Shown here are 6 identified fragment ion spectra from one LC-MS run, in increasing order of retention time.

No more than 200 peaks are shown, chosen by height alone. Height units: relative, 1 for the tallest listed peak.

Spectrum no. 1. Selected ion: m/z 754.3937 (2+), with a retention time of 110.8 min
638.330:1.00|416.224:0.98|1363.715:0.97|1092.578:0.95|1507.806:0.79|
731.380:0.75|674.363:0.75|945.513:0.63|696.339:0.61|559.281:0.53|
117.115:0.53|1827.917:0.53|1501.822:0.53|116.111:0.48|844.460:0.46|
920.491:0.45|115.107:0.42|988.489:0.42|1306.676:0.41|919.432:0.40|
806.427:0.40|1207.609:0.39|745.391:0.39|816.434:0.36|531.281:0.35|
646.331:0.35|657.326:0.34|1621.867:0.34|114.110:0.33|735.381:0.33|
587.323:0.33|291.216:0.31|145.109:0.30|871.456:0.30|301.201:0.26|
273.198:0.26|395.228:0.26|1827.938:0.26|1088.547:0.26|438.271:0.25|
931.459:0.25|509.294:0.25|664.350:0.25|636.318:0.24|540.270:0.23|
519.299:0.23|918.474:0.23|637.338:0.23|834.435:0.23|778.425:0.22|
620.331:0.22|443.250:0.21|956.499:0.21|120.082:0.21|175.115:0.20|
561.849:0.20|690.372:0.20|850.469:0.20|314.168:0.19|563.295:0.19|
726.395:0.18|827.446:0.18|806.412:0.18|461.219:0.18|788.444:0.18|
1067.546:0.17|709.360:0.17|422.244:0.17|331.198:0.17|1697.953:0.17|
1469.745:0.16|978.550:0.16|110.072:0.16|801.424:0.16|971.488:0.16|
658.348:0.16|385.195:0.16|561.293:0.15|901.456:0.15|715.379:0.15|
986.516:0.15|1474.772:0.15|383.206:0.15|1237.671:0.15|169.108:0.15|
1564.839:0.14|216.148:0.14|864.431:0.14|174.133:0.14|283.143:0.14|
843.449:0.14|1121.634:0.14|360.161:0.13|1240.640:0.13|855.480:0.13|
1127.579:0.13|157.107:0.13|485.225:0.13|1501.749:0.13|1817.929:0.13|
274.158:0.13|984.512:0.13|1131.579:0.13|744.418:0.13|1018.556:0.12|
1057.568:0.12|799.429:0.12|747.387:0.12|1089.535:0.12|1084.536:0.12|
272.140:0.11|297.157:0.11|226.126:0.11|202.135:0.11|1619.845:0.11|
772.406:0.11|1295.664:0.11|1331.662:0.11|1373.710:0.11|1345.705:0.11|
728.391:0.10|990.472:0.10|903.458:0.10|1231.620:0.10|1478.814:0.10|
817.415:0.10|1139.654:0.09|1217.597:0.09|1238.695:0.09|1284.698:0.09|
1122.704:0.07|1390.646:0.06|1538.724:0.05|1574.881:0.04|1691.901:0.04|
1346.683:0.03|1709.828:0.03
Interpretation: (+144.10)-GVDFTLGPVMATR
Match probability: 99%
Chemical formula: C64[13C]3H110N17[15N]O19S; Monoisotopic mass: 1506.7986 Da; Explained intensity: 36%; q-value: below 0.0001
Assignments: 114.110 = reporter ion, 115.107 = reporter ion, 116.111 = reporter ion, 117.115 = reporter ion, 120.082 = immonium F, 145.109 = whole tag, 157.107 = y1-H2O, 174.133 = a1, 175.115 = y1, 273.198 = a2, 301.201 = b2, 416.224 = b3, 461.219 = y4-NH3, 563.295 = b4, 646.331 = b5-H2O, 657.326 = y6-NH3, 664.350 = b5, 674.363 = y6, 731.380 = y7, 745.391 = precursor-H2O²⁺, 816.434 = b7-H2O, 827.446 = y8-NH3, 834.435 = b7, 844.460 = y8, 945.513 = y9, 1092.578 = y10, 1207.609 = y11, 1306.676 = y12, 1507.806 = precursor

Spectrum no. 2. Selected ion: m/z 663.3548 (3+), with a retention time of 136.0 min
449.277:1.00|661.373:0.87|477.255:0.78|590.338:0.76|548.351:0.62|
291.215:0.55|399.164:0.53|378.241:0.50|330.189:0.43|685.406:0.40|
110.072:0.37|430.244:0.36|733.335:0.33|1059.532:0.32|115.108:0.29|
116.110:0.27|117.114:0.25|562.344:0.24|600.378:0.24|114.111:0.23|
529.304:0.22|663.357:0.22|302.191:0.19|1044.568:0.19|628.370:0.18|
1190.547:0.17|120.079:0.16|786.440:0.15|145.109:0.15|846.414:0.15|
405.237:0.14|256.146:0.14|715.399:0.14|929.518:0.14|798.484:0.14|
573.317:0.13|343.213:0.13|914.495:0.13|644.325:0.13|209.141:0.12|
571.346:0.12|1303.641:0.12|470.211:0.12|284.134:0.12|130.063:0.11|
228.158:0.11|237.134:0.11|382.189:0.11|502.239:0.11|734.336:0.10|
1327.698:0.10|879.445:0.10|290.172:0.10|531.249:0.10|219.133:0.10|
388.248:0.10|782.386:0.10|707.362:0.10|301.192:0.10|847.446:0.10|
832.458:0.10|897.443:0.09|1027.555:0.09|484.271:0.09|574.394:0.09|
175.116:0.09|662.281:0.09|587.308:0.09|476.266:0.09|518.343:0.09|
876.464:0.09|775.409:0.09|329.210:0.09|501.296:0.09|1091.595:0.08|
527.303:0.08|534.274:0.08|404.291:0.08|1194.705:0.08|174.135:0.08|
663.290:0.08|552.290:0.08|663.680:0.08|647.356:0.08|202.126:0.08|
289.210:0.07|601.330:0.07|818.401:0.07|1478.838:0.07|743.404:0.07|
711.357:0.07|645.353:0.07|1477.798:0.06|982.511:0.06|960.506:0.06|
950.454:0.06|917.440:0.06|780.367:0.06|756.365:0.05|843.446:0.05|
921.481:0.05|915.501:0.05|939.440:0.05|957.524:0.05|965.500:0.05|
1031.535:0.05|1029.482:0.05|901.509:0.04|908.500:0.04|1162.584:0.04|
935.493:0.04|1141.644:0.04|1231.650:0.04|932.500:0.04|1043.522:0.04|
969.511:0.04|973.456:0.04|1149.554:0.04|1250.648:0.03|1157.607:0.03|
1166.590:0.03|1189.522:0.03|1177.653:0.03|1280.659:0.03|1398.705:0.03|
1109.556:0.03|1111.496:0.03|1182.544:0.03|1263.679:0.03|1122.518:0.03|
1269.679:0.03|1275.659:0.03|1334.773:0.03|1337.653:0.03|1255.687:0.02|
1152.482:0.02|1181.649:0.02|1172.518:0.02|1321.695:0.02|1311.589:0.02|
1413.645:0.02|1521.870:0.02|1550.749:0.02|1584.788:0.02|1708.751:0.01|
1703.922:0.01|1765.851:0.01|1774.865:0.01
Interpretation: (+144.10)-GQFLAPWDMLHVASK(+144.10)
Match probability: 99%
Chemical formula: C87[13C]6H142N22[15N]2O22S; Monoisotopic mass: 1987.0593 Da; Explained intensity: 57%; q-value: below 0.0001
Assignments: 110.072 = immonium H, 114.111 = reporter ion, 115.108 = reporter ion, 116.110 = reporter ion, 117.114 = reporter ion, 120.079 = immonium F, 145.109 = whole tag, 174.135 = a1, 202.126 = b1, 209.141 = internal HV-CO, 237.134 = internal HV, 291.215 = y1, 302.191 = a2, 330.189 = b2, 343.213 = y5²⁺, 378.241 = y2, 382.189 = internal MLH, 399.164 = internal PWD, 449.277 = y3, 477.255 = b3, 548.351 = y4, 562.344 = a4, 573.317 = b4-NH3, 590.338 = b4, 661.373 = b5, 663.357 = precursor³⁺, 685.406 = y5, 798.484 = y6, 929.518 = y7, 1027.555 = y8-NH3, 1031.535 = a8, 1044.568 = y8, 1059.532 = b8, 1190.547 = b9, 1275.659 = a10, 1303.641 = b10, 1327.698 = y10, 1398.705 = y11

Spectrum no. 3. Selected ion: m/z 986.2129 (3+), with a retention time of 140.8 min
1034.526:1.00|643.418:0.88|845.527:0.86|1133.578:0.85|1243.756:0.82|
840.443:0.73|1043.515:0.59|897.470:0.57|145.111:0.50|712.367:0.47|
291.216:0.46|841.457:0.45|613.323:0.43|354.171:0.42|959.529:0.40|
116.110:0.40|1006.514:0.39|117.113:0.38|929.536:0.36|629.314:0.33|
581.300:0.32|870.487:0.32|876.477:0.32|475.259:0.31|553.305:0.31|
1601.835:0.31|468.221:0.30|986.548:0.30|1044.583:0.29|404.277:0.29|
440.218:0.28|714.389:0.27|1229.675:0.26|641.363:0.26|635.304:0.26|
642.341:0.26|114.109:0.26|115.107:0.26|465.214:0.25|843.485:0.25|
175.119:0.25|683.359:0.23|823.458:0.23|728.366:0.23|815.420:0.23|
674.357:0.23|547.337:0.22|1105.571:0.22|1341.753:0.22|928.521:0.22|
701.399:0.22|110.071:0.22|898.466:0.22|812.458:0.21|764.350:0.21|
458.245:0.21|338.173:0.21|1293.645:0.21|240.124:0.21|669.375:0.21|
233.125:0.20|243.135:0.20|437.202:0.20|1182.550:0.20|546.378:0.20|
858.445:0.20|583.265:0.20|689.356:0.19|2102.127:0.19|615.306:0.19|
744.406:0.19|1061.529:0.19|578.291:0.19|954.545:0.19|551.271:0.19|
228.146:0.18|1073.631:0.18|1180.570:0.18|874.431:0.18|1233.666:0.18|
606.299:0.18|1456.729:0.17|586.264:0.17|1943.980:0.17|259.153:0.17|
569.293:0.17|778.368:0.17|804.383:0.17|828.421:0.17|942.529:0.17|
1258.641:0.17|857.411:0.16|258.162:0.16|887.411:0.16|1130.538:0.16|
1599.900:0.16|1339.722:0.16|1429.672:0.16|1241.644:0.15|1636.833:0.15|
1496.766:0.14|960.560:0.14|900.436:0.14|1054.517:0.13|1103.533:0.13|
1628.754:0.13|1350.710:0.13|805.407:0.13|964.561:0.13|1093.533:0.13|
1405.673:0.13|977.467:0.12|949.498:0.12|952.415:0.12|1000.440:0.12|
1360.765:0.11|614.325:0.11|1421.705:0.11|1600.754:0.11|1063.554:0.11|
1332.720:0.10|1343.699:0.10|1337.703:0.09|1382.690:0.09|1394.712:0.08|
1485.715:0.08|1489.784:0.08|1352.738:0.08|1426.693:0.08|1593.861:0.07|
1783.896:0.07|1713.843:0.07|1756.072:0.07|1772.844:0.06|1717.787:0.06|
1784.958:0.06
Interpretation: (+144.10)-IYGYAQGHVPGAQNIPYLNLPAAIK(+144.10)
Match probability: 90%
Chemical formula: C133[13C]6H214N34[15N]2O35; Monoisotopic mass: 2955.6214 Da; Explained intensity: 27%; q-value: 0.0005
Assignments: 110.071 = immonium H, 114.109 = reporter ion, 115.107 = reporter ion, 116.110 = reporter ion, 117.113 = reporter ion, 145.111 = whole tag, 291.216 = y1, 468.221 = internal PGAQN, 546.378 = y4, 643.418 = y5, 712.367 = b5, 840.443 = b6, 897.470 = b7, 898.466 = b7 M+1, 1034.526 = b8, 1133.578 = b9, 1241.644 = b22²⁺, 1243.756 = y10

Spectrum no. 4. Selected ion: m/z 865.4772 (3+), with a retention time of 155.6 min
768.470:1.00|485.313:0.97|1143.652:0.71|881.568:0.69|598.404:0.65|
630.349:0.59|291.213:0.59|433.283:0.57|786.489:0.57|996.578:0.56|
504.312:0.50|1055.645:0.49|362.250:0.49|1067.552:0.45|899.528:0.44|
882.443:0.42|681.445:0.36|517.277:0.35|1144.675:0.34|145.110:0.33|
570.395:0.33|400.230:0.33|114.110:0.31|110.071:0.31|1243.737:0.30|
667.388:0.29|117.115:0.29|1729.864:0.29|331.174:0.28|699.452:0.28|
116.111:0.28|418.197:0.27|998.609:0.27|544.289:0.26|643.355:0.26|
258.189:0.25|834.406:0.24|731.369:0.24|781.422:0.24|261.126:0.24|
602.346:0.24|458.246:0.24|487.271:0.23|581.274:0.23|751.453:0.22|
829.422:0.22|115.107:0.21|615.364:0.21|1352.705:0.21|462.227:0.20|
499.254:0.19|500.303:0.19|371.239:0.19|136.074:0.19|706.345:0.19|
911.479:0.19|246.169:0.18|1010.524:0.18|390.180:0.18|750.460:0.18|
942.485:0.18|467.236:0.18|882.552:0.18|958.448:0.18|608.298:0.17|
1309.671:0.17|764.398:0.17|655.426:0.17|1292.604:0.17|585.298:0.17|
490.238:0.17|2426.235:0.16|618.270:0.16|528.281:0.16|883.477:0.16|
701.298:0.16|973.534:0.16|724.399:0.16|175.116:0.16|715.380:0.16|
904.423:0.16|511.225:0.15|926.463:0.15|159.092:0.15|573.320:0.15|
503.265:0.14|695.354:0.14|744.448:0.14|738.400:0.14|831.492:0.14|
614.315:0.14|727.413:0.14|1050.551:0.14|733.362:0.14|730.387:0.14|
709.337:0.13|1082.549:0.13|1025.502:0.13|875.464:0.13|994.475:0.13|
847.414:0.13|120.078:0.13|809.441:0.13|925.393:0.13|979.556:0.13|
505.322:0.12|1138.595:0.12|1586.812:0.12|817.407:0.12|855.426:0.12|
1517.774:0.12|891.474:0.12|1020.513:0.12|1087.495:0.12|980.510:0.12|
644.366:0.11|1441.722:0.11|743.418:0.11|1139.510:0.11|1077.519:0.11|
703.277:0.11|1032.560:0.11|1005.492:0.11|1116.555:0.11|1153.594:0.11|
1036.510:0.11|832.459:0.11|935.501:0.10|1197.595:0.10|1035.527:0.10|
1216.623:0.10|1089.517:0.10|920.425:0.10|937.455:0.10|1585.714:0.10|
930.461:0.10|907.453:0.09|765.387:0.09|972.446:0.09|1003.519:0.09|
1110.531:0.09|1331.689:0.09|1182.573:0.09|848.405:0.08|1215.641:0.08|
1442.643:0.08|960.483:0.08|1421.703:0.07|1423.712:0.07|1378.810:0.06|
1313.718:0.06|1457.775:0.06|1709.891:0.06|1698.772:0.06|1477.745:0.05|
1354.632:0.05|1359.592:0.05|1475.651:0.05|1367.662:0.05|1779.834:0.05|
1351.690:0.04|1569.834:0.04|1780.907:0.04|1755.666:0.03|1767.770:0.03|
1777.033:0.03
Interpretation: (+144.10)-IINITSIVGVMGNAGQTNYAAAK(+144.10)
Match probability: 99%
Chemical formula: C108[13C]6H192N30[15N]2O34S; Monoisotopic mass: 2593.4141 Da; Explained intensity: 32%; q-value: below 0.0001
Assignments: 114.110 = reporter ion, 115.107 = reporter ion, 116.111 = reporter ion, 117.115 = reporter ion, 136.074 = immonium Y, 145.110 = whole tag, 258.189 = b1, 291.213 = y1, 362.250 = y2, 433.283 = y3, 485.313 = b3, 598.404 = b4, 667.388 = y5, 681.445 = b5-H2O, 699.452 = b5, 764.398 = y6-NH3, 768.470 = b6-H2O, 781.422 = y6, 786.489 = b6, 881.568 = b7-H2O, 882.552 = b7-NH3, 1010.524 = y8, 1050.551 = y9-NH3, 1055.645 = b9, 1067.552 = y9, 1138.595 = y10, 1292.604 = y12-NH3, 1309.671 = y12

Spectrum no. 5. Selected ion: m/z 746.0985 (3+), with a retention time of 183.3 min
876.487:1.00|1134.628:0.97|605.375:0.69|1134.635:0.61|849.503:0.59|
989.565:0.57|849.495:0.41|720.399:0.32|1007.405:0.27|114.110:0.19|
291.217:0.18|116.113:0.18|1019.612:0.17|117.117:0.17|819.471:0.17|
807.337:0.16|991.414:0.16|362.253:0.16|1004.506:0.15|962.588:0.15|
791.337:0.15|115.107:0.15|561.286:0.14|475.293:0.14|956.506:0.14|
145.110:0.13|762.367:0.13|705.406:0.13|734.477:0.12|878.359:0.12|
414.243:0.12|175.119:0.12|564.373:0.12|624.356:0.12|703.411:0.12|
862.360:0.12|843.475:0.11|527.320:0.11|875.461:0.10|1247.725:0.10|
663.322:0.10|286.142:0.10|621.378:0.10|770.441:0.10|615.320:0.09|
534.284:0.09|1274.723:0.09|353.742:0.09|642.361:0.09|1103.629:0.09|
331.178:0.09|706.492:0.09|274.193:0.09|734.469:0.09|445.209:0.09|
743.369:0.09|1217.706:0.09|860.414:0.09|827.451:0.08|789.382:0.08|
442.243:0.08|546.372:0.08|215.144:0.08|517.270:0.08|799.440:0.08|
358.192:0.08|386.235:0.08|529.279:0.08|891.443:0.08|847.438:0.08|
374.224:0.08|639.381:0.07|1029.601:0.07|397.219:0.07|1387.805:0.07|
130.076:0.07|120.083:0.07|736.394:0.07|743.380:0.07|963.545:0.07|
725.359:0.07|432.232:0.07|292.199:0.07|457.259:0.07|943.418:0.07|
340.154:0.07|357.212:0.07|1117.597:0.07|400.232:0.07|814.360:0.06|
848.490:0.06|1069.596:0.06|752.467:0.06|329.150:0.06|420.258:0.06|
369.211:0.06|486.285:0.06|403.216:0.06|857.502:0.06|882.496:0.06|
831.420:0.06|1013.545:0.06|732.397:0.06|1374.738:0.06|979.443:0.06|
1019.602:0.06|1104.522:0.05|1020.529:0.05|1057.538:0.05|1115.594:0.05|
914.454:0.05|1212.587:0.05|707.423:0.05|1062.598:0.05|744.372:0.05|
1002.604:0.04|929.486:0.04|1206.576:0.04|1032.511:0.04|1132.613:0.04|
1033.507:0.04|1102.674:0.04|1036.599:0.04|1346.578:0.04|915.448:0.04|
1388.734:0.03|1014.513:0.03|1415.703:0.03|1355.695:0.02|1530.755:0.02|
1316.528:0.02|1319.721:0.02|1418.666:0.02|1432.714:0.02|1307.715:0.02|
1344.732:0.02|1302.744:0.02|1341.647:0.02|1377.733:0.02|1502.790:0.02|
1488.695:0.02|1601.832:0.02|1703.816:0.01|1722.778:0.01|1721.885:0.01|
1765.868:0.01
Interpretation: (+144.10)-FK(+144.10)GLDLGDIIGVDGILFR
Match probability: 99%
Chemical formula: C99[13C]6H170N24[15N]2O27; Monoisotopic mass: 2235.2871 Da; Explained intensity: 40%; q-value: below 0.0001
Assignments: 114.110 = reporter ion, 115.107 = reporter ion, 116.113 = reporter ion, 117.117 = reporter ion, 120.083 = immonium F, 145.110 = whole tag, 175.119 = y1, 286.142 = internal GLD, 486.285 = y9-H2O²⁺, 546.372 = b2-H2O, 564.373 = b2, 605.375 = y5, 624.356 = b9²⁺, 720.399 = y6, 734.477 = b4, 799.440 = y15-H2O²⁺, 819.471 = y7, 849.503 = b5, 876.487 = y8, 962.588 = b6, 989.565 = y9, 1019.612 = b7, 1102.674 = y10, 1117.597 = b8-NH3, 1134.635 = b8, 1247.725 = b9, 1274.723 = y12, 1387.805 = y13

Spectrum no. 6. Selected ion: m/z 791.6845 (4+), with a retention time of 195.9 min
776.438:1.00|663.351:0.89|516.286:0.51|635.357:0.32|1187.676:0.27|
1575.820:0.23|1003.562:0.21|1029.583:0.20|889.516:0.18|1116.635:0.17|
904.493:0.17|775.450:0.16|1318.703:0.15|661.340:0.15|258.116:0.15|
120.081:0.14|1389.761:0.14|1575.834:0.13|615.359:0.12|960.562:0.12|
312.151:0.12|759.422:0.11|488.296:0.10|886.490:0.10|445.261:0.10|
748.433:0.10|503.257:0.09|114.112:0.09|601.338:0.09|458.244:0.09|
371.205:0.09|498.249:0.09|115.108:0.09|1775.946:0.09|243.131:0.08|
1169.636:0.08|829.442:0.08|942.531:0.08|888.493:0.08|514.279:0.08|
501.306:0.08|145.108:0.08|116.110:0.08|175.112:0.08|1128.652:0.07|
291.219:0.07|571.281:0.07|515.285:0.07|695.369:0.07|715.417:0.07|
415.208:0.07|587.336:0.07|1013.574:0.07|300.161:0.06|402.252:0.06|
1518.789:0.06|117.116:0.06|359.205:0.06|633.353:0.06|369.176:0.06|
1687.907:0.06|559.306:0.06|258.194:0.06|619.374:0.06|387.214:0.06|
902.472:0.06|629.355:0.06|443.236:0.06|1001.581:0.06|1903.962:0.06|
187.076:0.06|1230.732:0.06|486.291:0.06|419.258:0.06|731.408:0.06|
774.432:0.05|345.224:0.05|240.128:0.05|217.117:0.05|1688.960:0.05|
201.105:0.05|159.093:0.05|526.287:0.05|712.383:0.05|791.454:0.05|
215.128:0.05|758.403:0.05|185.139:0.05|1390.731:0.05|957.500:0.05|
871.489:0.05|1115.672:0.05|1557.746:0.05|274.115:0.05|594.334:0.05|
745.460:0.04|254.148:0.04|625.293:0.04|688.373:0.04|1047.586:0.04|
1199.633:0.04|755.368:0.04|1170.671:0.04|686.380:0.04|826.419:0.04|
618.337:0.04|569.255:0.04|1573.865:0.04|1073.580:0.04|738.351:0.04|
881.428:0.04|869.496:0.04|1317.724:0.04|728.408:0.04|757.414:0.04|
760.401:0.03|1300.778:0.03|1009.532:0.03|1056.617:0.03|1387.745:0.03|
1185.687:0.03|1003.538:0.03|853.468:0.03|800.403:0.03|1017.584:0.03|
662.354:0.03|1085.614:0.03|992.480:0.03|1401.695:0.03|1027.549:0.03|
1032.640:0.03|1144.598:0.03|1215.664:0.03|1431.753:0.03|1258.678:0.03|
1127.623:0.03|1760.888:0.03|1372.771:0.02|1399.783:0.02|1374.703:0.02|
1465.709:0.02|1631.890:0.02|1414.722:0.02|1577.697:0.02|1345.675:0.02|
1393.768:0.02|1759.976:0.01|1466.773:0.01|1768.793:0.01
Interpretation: (+144.10)-LSGNFLIASVIESLGEAMALVEK(+144.10)GGVDR
Match probability: 99%
Chemical formula: C134[13C]6H235N35[15N]2O43S; Monoisotopic mass: 3162.7202 Da; Explained intensity: 54%; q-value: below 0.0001
Assignments: 114.112 = reporter ion, 115.108 = reporter ion, 116.110 = reporter ion, 117.116 = reporter ion, 120.081 = immonium F, 145.108 = whole tag, 243.131 = y5-H2O²⁺, 258.194 = b1, 345.224 = b2, 371.205 = y3-H2O, 402.252 = b3, 488.296 = a4, 503.257 = y5, 516.286 = b4, 594.334 = y10²⁺, 635.357 = a5, 663.351 = b5, 686.380 = y12-H2O²⁺, 695.369 = y12²⁺, 759.422 = b6-NH3, 775.450 = y6, 776.438 = b6, 886.490 = y7-H2O, 888.493 = y16²⁺, 889.516 = b7, 904.493 = y7, 942.531 = b8-H2O, 960.562 = b8, 1003.562 = y8, 1009.532 = y18²⁺, 1029.583 = b9-H2O, 1047.586 = b9, 1116.635 = y9, 1128.652 = b10-H2O, 1170.671 = y10-NH3, 1187.676 = y10, 1318.703 = y11, 1389.761 = y12, 1518.789 = y13, 1575.834 = y14, 1775.946 = y16

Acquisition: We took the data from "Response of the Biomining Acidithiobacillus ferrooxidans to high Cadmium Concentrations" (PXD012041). Species sampled: Acidithiobacillus ferrooxidans ATCC 53993. The study asks how the biomining acidophile Acidithiobacillus ferrooxidans ATCC 53993 copes with high cadmium concentrations. Cells grown without cadmium, cells adapted to 100 mM CdSO4 and cells given a 60 min shock in 75 mM CdSO4 were compared by iTRAQ 4-plex quantitative proteomics. The three labelled samples were pooled into one mix, which was injected three times as technical replicates. Cells washed, sonicated; proteins precipitated, reduced (TCEP), alkylated (MMTS), trypsin-digested, iTRAQ 4-plex labelled (114 control, 115 adapted 100 mM CdSO4, 116 75 mM CdSO4 shock), pooled; nanoLC C18 250 min gradient, TripleTOF 5600 IDA. The sample: strain: ATCC 53993; material: cells; itraq mix: control (114), adapted to 100 mM CdSO4 (115), 60 min shock in 75 mM CdSO4 (116). enzyme=trypsin. These spectra were measured on TripleTOF 5600.